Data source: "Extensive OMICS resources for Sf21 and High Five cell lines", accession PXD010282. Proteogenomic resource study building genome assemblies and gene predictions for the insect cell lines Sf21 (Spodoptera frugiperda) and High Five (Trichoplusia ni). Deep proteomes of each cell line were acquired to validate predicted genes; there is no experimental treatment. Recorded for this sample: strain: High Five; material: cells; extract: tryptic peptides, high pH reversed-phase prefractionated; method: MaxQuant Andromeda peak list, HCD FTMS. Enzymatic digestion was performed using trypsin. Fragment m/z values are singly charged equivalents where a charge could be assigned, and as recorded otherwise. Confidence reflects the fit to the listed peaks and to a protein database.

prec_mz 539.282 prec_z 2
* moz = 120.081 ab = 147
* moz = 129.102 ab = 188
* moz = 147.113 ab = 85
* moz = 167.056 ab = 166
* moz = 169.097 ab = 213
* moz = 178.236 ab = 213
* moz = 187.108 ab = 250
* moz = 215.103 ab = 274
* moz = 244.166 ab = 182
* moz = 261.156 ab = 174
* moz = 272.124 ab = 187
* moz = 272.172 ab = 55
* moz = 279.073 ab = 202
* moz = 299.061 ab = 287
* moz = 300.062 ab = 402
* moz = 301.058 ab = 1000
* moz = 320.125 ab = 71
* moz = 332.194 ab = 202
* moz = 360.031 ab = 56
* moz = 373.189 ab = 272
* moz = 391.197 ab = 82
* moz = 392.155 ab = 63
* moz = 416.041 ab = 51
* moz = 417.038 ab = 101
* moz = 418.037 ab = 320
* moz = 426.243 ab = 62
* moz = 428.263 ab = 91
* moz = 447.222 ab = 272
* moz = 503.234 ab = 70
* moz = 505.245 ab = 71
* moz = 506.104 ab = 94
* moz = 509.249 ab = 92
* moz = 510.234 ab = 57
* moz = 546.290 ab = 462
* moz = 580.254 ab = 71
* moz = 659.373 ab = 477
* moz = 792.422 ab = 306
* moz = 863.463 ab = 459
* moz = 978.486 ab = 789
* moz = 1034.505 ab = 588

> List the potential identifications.
VDGFIVDANK
P(correct): 0.99
Not ruled out: none

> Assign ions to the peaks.
978.486  y9
659.373  y6
546.290  y5
863.463  y8
215.103  b2
447.222  y4
187.108  a2
332.194  y3
129.102  y1-H2O
272.124  b3
261.156  y2
120.081  imm(F)
147.113  y1
320.125  internal-DGF

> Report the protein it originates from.
Oxysterol-binding protein (LOC118269846, A0A9R0DXF8, Spodoptera frugiperda), residues 836 to 845 (not unique: other genes encoding it, 2).

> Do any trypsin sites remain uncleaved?
No site was missed.